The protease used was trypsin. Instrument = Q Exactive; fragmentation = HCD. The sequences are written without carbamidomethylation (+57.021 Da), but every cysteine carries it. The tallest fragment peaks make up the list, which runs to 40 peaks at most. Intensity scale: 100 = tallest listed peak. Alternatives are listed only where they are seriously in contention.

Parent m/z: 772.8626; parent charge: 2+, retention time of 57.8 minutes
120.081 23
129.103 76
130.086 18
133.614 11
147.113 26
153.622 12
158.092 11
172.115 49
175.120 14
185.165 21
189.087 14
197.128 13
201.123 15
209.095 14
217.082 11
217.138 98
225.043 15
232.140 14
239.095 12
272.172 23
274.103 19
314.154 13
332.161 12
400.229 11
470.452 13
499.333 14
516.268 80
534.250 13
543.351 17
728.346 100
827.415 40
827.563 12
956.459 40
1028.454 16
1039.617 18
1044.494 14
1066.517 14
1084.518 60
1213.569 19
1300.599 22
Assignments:
* 175.120 = y1 +R
* 232.140 = y2 +G
* 516.268 = y4 +HF
* 728.346 = y6 +PD
* 1084.518 = y10
* 1213.569 = y11 +E
* 1300.599 = y12 +S
* 332.161 = b3 +MLS
* 158.092 = y1-NH3
* 1066.517 = y10-H2O
* 534.250 = y10-NH3++
* 314.154 = b3-H2O
* 217.138 = a2
* 189.087 = internal-SE-CO
* 201.123 = internal-LS
* 217.082 = internal-SE
* 274.103 = internal-SEG
* 120.081 = imm F
Likeliest peptide: MLSEGGEIPDHFGR 99%
PTMs: none | Precursor error: +1.1 ppm | Backbone bonds with an ion: 7 of 13 | Stretches of unproven order: M1-L2, G5-I8, P9-D10, H11-F12